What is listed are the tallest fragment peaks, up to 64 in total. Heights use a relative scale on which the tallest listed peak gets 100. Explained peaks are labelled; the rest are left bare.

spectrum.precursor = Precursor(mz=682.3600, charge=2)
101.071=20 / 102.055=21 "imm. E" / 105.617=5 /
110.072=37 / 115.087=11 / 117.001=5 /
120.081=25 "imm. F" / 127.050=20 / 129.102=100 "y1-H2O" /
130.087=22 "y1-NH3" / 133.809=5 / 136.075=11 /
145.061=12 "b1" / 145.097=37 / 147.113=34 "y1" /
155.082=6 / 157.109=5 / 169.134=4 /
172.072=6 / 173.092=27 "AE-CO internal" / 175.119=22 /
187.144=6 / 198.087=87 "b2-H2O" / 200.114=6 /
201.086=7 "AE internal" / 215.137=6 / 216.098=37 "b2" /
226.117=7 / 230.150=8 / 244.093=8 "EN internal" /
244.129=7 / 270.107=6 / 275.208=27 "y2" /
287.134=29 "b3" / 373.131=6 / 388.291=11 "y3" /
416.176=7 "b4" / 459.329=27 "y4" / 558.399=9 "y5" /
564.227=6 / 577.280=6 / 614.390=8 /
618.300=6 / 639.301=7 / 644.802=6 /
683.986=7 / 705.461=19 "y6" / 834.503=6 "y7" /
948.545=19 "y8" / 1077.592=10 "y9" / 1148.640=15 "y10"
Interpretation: [+43.0058]-TAAENEFVALKK, 90%
Explained intensity: 66%
Bond coverage: 11 of 11
Observed mass: 1362.705 Da

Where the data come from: Sample species: Homo sapiens. Recorded for this sample: material: lung tissue; clinical group: lung squamous cell carcinoma tumor; method: label-free LC-MS/MS, Q Exactive, basic reversed-phase fractionation; fraction: bRPLC fraction 07. Proteins were subjected to digestion with trypsin. MS2 fragmentation method: HCD.